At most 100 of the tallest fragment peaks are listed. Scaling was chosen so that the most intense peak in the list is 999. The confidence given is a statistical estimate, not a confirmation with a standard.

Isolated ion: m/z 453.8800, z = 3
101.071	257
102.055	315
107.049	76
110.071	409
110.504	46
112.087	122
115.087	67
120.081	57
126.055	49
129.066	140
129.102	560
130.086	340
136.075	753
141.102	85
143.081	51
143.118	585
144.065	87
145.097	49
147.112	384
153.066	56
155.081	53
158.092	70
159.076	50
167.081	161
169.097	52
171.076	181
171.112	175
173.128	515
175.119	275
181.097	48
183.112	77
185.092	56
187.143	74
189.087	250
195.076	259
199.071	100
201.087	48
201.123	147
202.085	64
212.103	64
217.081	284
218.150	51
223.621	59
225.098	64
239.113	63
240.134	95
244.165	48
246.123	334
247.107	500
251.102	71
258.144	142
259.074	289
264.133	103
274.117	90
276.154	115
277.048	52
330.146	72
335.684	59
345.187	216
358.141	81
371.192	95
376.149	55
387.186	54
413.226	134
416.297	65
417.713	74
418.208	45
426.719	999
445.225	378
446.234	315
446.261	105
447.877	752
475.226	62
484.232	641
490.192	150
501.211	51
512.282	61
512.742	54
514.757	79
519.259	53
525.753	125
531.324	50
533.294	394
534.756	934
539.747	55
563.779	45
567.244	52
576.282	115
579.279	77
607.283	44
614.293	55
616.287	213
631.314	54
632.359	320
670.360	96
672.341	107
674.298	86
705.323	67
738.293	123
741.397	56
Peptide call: QYTDYSRPSSR - firm
Formula: C57H86N18O21
Precursor mass error: -2.4 ppm
Share of listed intensity explained: 37%
Bonds covered: 7 of 10
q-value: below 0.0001
Organism: Sparus aurata
Neutral mass: 1358.618 Da
Peak annotations:
mz,ion
175.119,y1
446.234,y4
223.621,y4^2
345.187,y6^2
426.719,y7^2
484.232,y8^2
534.756,y9^2
616.287,y10^2
158.092,y1-17
672.341,y6-17
417.713,y7-18^2
418.208,y7-17^2
475.226,y8-18^2
525.753,y9-18^2
607.283,y10-18^2
274.117,b2-18
376.149,b3-17
490.192,b4-18
101.071,a1
264.133,a2
447.877,precursor-18^3
112.087,imm. R-17
136.075,imm. Y

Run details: Origin (species): Sparus aurata. Sample conditions: material: skin mucus; treatment: hypoxia. The digestion used trypsin. These spectra were measured on Q Exactive.